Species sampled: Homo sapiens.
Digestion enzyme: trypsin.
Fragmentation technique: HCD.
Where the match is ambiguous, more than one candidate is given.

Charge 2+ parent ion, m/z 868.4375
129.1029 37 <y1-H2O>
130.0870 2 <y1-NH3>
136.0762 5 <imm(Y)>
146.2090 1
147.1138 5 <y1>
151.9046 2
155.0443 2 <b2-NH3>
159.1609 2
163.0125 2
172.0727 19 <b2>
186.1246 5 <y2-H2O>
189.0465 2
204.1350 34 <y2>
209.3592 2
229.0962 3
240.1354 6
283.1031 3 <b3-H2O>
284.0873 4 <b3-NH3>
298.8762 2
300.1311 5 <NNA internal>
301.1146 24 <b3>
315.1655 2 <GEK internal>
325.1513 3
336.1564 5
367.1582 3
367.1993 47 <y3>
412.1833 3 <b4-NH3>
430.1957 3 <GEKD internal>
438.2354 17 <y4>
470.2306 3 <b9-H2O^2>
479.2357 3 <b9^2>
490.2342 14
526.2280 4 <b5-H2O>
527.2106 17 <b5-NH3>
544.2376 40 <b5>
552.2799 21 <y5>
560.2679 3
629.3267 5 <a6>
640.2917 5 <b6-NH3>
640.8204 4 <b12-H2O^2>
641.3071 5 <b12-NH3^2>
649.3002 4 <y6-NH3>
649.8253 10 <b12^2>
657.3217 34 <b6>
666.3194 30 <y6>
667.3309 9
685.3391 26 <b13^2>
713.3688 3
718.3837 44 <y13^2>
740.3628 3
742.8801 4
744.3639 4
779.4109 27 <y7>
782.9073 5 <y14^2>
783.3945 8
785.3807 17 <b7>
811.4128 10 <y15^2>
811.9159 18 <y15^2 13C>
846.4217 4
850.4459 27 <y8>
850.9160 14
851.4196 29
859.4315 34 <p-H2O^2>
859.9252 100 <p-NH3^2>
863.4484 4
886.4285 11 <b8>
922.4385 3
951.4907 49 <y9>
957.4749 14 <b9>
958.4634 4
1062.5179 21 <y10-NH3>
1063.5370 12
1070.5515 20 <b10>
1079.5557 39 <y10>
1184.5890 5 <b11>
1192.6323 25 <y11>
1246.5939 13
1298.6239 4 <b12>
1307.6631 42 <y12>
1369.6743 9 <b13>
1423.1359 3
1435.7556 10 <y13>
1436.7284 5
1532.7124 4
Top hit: NGEKDIQTALNNAYGK (very high, 99%)
Mods: none | Elemental formula: C73H118N22O27 | Monoisotopic mass: 1734.8537 Da | Precursor mass error: +3.9 ppm | Matched intensity: 85% | Precursor neutral mass: 1734.860 Da | Order not shown by the fragments: none